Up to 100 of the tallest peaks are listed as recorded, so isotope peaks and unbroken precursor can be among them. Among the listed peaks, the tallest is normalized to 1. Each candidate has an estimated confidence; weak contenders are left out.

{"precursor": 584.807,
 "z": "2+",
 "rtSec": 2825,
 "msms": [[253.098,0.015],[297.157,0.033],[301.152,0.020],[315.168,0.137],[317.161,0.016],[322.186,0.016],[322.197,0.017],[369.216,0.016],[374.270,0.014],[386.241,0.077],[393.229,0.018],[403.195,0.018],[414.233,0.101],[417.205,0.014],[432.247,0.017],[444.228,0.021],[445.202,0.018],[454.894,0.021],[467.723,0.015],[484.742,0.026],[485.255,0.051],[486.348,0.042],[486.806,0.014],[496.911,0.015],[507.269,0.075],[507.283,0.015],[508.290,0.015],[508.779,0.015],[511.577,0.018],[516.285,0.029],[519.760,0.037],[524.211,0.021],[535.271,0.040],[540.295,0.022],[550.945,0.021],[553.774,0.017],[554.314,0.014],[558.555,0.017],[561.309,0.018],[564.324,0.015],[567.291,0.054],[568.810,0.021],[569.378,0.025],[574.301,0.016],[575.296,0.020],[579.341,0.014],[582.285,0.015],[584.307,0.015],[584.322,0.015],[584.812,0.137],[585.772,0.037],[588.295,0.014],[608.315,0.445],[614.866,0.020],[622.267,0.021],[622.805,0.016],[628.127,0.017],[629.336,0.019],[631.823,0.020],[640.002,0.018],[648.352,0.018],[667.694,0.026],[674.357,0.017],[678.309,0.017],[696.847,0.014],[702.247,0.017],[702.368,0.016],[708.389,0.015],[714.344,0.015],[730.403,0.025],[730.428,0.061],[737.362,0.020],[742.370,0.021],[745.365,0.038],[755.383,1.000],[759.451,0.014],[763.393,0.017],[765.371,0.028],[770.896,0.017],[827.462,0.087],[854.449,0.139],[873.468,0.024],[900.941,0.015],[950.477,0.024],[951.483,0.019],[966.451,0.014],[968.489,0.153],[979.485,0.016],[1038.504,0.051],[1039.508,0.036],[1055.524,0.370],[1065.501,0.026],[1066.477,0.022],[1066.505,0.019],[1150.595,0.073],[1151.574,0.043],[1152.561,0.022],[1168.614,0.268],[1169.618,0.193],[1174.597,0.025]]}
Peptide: ISNVFTNAFR
Match confidence: 0.99
Modifications: none; Theoretical neutral mass: 1167.6037 Da; Intensity explained: 67%; Backbone bonds with an ion: 8 of 9; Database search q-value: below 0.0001; Neutral mass: 1167.599 Da
Annotated peaks: 755.383 y6 | 608.315 y5 | 1055.524 y9 | 1168.614 p | 1169.618 p iso1 | 968.489 y8 | 854.449 y7 | 315.168 b3 | 584.812 p²⁺ | 414.233 b4 | 386.241 a4 | 507.269 y4 | 1038.504 y9-NH3 | 519.760 y9-NH3²⁺ | 1039.508 y9-NH3 iso1 | 297.157 b3-H2O | 484.742 y8²⁺ | 950.477 y8-H2O | 301.152 SNV internal | 737.362 y6-H2O | 951.483 y8-H2O iso1 | 561.309 b5 | 393.229 y3 | 322.186 y2

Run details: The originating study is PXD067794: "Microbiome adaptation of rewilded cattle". Organism(s): Bos taurus. Recorded for this sample: material: feces; setting: rewilded free-ranging herd, forest and coastal foraging; extract: microbial cell protein, in-gel tryptic digest. The protease here was trypsin. Analysis was carried out on timsTOF Pro.